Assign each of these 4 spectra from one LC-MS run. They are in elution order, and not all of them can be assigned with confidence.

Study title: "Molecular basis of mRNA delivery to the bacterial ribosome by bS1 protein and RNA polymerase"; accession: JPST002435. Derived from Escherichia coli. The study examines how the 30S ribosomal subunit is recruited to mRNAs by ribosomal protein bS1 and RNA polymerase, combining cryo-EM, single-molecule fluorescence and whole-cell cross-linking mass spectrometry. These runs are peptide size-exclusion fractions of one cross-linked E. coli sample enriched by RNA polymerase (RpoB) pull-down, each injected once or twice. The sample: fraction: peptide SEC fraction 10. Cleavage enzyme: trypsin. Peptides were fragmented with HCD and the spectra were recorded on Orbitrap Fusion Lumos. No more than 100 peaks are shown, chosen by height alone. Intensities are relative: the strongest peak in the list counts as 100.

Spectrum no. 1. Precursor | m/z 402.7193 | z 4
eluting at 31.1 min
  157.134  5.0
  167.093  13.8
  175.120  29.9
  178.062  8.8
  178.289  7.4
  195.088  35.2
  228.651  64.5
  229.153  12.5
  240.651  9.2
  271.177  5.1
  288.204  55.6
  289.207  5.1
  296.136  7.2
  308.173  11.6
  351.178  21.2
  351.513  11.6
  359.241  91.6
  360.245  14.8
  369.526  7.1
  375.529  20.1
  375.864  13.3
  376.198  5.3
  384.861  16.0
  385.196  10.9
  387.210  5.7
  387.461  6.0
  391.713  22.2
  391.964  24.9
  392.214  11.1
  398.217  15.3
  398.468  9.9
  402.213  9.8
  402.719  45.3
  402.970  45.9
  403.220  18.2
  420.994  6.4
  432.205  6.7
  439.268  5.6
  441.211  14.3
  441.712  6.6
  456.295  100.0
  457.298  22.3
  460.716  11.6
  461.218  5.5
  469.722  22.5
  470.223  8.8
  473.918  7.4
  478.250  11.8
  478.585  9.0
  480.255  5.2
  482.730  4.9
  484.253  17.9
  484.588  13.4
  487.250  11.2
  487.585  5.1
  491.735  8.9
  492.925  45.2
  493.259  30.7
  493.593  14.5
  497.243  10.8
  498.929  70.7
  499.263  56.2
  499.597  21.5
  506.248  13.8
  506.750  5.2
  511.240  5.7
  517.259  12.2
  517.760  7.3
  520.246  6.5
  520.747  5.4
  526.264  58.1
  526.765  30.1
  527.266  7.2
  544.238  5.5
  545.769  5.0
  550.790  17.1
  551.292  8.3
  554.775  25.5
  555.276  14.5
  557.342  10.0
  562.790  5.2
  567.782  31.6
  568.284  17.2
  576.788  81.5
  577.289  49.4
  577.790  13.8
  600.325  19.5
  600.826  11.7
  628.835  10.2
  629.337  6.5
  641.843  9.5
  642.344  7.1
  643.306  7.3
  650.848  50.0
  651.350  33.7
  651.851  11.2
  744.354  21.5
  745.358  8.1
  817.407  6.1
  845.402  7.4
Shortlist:
* IGHTVERE[Methyl]DTPAIR - about even
* IGHTVER[Methyl]EDTPAIR - less likely
* IGHTVERED[Methyl]TPAIR - less likely
The fragments leave the site open.
From protein: Large ribosomal subunit protein uL30 (rpmD, P0AG53)
Fragment matches for the first candidate: internal GH-CO (167.093); y1+ (175.120); internal GH (195.088); y4++ (228.651); y4++ 13C (229.153); y2-NH3+ (271.177); y2+ (288.204); y2+ 13C (289.207); internal GHT (296.136); b3+ (308.173); b9+++ (351.178); b9+++ 13C (351.513); y3+ (359.241); y3+ 13C (360.245); b10+++ (384.861); b10+++ 13C (385.196); parent-H2O++++ (398.217); parent-H2O++++ 13C (398.468); parent++++ (402.719); parent++++ 13C (402.970); parent++++ 13C2 (403.220); y4-NH3+ (439.268); y4+ (456.295); y4+ 13C (457.298); y13+++ (498.929); y13+++ 13C (499.263); y13+++ 13C2 (499.597); b9-H2O++ (517.259); b9-H2O++ 13C (517.760); b9++ (526.264); b9++ 13C (526.765); b9++ 13C2 (527.266); internal ERE[Methyl]D (544.238); y9++ (550.790); y9++ 13C (551.292); y5+ (557.342); b10-H2O++ (567.782); b10-H2O++ 13C (568.284); b10++ (576.788); b10++ 13C (577.289); b10++ 13C2 (577.790); y10++ (600.325); y10++ 13C (600.826); y11-H2O++ (641.843); y11-H2O++ 13C (642.344); y11++ (650.848); y11++ 13C (651.350); y11++ 13C2 (651.851)

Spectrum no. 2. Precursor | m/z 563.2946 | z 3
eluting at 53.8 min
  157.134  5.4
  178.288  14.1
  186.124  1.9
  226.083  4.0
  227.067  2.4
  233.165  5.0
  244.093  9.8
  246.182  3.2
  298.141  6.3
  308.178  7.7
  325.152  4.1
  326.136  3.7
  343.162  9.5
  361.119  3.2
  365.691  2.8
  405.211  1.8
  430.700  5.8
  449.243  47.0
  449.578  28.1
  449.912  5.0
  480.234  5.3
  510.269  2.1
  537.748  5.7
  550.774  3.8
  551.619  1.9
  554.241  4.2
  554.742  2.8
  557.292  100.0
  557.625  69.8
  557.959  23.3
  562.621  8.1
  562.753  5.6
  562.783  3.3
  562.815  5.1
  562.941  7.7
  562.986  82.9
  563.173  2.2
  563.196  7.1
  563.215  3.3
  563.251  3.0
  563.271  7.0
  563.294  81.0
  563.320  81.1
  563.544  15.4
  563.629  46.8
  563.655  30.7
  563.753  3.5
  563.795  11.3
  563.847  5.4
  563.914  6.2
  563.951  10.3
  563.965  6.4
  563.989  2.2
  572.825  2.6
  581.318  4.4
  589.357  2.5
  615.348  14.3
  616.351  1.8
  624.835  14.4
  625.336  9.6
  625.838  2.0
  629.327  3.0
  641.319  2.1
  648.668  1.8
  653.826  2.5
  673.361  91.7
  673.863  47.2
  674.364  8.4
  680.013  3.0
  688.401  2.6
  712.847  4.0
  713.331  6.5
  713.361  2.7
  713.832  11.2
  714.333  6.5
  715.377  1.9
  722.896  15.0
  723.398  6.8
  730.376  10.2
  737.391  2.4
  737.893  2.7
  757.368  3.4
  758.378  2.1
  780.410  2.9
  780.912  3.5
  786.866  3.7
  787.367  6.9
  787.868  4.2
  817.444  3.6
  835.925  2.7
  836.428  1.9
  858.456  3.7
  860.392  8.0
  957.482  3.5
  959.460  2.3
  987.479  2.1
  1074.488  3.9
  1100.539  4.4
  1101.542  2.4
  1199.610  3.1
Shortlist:
* QDVPSFRPGDTVE[Methyl]VK - highly likely
Modifications: methylation on E13
Share of listed intensity explained: 58%
Cleavages seen: 8 of 14
From protein: Large ribosomal subunit protein bL19 (rplS, P0A7K8)
Residues whose order the peaks leave open: F6-R7, P8-D10, T11-E13, V14-K15
Fragment matches: b2-H2O+ (226.083); b2-NH3+ (227.067); b2+ (244.093); y2+ (246.182); b3-H2O+ (325.152); b3-NH3+ (326.136); b3+ (343.162); y12+++ (449.243); y12+++ 13C (449.578); y12+++ 13C2 (449.912); parent-H2O+++ (557.292); parent-H2O+++ 13C (557.625); parent-H2O+++ 13C2 (557.959); parent+++ (563.294); parent+++ 13C (563.629); y10++ (581.318); y5+ (589.357); y11++ (624.835); y11++ 13C (625.336); y11++ 13C2 (625.838); b12-H2O++ (641.319); y12++ (673.361); y12++ 13C (673.863); y12++ 13C2 (674.364); b13-H2O++ (712.847); b13-NH3++ (713.331); b13-NH3++ 13C (713.832); b13-NH3++ 13C2 (714.333); y13++ (722.896); y13++ 13C (723.398); y14++ (780.410); y14++ 13C (780.912); y8+ (858.456)

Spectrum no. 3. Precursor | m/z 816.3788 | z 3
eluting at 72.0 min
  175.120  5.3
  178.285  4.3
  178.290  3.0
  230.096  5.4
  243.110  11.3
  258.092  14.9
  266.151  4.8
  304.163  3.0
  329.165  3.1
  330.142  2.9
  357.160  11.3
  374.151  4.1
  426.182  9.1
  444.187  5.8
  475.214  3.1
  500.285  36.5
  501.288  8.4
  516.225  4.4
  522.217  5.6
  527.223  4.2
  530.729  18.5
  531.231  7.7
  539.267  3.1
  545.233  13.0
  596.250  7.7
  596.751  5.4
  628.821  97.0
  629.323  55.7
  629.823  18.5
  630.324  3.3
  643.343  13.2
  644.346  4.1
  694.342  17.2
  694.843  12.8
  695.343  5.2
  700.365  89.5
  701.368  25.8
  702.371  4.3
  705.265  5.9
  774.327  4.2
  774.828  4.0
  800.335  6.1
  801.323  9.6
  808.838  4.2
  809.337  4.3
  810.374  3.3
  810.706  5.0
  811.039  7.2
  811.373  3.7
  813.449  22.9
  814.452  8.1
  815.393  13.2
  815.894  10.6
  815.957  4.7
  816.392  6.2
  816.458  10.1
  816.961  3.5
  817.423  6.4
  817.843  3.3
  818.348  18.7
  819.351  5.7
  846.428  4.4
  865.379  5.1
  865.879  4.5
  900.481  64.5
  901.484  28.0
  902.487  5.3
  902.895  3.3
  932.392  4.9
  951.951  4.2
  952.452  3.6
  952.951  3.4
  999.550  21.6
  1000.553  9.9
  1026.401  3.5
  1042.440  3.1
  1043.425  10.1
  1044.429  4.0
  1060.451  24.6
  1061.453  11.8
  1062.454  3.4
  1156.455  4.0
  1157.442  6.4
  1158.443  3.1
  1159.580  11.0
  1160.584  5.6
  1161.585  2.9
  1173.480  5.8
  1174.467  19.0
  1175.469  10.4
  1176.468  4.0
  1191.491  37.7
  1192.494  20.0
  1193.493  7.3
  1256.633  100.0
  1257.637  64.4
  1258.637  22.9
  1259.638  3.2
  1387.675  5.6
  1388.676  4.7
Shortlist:
* SNQNTC[Carbamidomethyl]INQMPC[Carbamidomethyl]VSLGE[Methyl]PVER - highly likely
Modifications: carbamidomethylation on C6, carbamidomethylation on C12 and methylation on E17
Share of listed intensity explained: 86%
Cleavages seen: 17 of 20
From protein: DNA-directed RNA polymerase subunit beta (rpoB, P0A8V4)
Residues whose order the peaks leave open: S1-Q3, P18-V19
Fragment matches: y1+ (175.120); internal PC[Carbamidomethyl]-CO (230.096); internal NQ (243.110); internal PC[Carbamidomethyl] (258.092); y2+ (304.163); b3+ (330.142); internal QMP (357.160); internal NQM (374.151); b4+ (444.187); y4+ (500.285); y4+ 13C (501.288); internal C[Carbamidomethyl]INQ (516.225); b5-H2O+ (527.223); b5+ (545.233); y11++ (628.821); y11++ 13C (629.323); y11++ 13C2 (629.823); y11++ 13C3 (630.324); y5+ (643.343); y5+ 13C (644.346); y12++ (694.342); y12++ 13C (694.843); y12++ 13C2 (695.343); y6+ (700.365); y6+ 13C (701.368); y6+ 13C2 (702.371); b6+ (705.265); b7-H2O+ (800.335); b7-NH3+ (801.323); parent-H2O+++ (810.374); parent-H2O+++ 13C (810.706); parent-H2O+++ 13C2 (811.039); parent-H2O+++ 13C3 (811.373); y7+ (813.449); y7+ 13C (814.452); b7+ (818.348); b7+ 13C (819.351); y8+ (900.481); y8+ 13C (901.484); y8+ 13C2 (902.487); b8+ (932.392); y16++ (951.951); y16++ 13C (952.452); y16++ 13C2 (952.951); y9+ (999.550); y9+ 13C (1000.553); b9-H2O+ (1042.440); b9-NH3+ (1043.425); b9-NH3+ 13C (1044.429); b9+ (1060.451); b9+ 13C (1061.453); b9+ 13C2 (1062.454); y10+ (1159.580); y10+ 13C (1160.584); y10+ 13C2 (1161.585); b10-H2O+ (1173.480); b10-NH3+ (1174.467); b10-NH3+ 13C (1175.469); b10-NH3+ 13C2 (1176.468); b10+ (1191.491); b10+ 13C (1192.494); b10+ 13C2 (1193.493); y11+ (1256.633); y11+ 13C (1257.637); y11+ 13C2 (1258.637); y11+ 13C3 (1259.638); y12+ (1387.675); y12+ 13C (1388.676)

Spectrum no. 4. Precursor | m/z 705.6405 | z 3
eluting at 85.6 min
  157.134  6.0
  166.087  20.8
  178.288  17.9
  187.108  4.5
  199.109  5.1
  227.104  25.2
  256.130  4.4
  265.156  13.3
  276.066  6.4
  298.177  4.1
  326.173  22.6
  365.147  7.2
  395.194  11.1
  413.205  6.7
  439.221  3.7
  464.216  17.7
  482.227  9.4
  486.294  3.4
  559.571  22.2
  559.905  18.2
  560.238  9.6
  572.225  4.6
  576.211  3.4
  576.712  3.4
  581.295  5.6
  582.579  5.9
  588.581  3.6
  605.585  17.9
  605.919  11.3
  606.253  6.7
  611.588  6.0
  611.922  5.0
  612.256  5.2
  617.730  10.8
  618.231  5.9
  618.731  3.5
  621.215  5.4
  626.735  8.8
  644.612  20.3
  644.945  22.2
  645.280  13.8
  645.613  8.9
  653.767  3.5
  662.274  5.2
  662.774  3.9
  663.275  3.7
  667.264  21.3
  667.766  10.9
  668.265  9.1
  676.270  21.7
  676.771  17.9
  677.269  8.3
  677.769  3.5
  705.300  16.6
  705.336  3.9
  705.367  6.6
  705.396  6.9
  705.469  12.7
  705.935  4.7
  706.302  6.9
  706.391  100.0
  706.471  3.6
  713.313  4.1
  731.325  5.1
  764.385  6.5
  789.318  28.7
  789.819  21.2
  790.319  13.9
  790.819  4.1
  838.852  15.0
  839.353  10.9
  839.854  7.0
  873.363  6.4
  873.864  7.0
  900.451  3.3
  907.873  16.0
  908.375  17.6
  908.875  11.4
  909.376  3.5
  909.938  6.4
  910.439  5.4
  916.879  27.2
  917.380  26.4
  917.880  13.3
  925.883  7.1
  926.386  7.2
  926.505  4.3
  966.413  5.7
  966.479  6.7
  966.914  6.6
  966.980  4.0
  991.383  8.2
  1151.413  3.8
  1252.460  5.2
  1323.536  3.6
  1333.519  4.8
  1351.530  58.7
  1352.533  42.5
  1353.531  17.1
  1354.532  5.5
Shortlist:
* DC[Carbamidomethyl]GC[Carbamidomethyl]KPC[Carbamidomethyl]IC[Carbamidomethyl]TVPEVSSVF - almost certain
Modifications: carbamidomethylation on C2, carbamidomethylation on C4, carbamidomethylation on C7 and carbamidomethylation on C9
Share of listed intensity explained: 54%
Cleavages seen: 10 of 17
Residues whose order the peaks leave open: D1-C2, G3-K5, P6-I8, P12-E13
Fragment matches: y1+ (166.087); internal VS (187.108); internal PE-CO (199.109); internal PE (227.104); y2+ (265.156); b2+ (276.066); internal TVP (298.177); internal VPE (326.173); internal PEVS (413.205); y4+ (439.221); b9++ (576.211); b9++ 13C (576.712); b10-H2O++ (617.730); b10-H2O++ 13C (618.231); b10-H2O++ 13C2 (618.731); b5+ (621.215); b10++ (626.735); b11-H2O++ (667.264); b11-H2O++ 13C (667.766); b11-H2O++ 13C2 (668.265); b11++ (676.270); b11++ 13C (676.771); b11++ 13C2 (677.269); b11++ 13C3 (677.769); internal PC[Carbamidomethyl]IC[Carbamidomethyl]TV (731.325); y7+ (764.385); b13++ (789.318); b13++ 13C (789.819); b13++ 13C2 (790.319); b13++ 13C3 (790.819); b14++ (838.852); b14++ 13C (839.353); b14++ 13C2 (839.854); b15-H2O++ (873.363); b15-H2O++ 13C (873.864); b16-H2O++ (916.879); b16-H2O++ 13C (917.380); b16-H2O++ 13C2 (917.880); b16++ (925.883); b16++ 13C (926.386); b17-H2O++ (966.413); b17-H2O++ 13C (966.914); b8+ (991.383); b9+ (1151.413); b10+ (1252.460); a11+ (1323.536); b11-H2O+ (1333.519); b11+ (1351.530); b11+ 13C (1352.533); b11+ 13C2 (1353.531); b11+ 13C3 (1354.532)